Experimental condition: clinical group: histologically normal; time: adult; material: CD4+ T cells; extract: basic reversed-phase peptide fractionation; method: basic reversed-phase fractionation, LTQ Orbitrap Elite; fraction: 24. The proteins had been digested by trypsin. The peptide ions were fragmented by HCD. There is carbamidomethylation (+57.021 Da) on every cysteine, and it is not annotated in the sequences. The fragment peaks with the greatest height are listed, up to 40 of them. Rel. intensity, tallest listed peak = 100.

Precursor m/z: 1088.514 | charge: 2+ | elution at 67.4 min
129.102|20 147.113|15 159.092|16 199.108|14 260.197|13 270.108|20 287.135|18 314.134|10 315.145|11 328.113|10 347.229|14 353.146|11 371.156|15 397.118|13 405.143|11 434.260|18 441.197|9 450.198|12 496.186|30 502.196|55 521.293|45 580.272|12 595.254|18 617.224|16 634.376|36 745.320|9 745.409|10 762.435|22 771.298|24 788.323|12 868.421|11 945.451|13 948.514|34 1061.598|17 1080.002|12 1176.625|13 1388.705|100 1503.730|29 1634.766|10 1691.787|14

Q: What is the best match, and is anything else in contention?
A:
* [Carbamyl]-KDPTGMDPDDIWQLSSSLK (99%)

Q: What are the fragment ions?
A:
m/z 147.113: y1
m/z 260.197: y2
m/z 347.229: y3
m/z 434.260: y4
m/z 521.293: y5
m/z 634.376: y6
m/z 762.435: y7
m/z 948.514: y8
m/z 1061.598: y9
m/z 1176.625: y10
m/z 1388.705: y12
m/z 1503.730: y13
m/z 1634.766: y14
m/z 1691.787: y15
m/z 945.451: y17²⁺
m/z 287.135: b2
m/z 788.323: b7
m/z 129.102: y1-H2O
m/z 745.409: y7-NH3
m/z 270.108: b2-NH3
m/z 771.298: b7-NH3
m/z 1080.002: p-NH3²⁺
m/z 199.108: int PT
m/z 314.134: int DPT
m/z 315.145: int WQ
m/z 328.113: int DPD
m/z 371.156: int DPTG
m/z 405.143: int TGMD
m/z 441.197: int PDDI
m/z 502.196: int PTGMD
m/z 159.092: Imm-W

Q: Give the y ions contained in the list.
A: y1, y2, y3, y4, y5, y6, y7, y8, y9, y10, y12, y13, y14, y15 and y17.

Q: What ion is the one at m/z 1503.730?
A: Peak at m/z 1503.730, assigned y13: the last 13 residues (DPDDIWQLSSSLK), charge 1+.

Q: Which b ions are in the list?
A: b2 and b7.

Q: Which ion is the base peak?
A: m/z 1388.705 corresponds to y12, i.e. the last 12 residues (PDDIWQLSSSLK), charge 1+.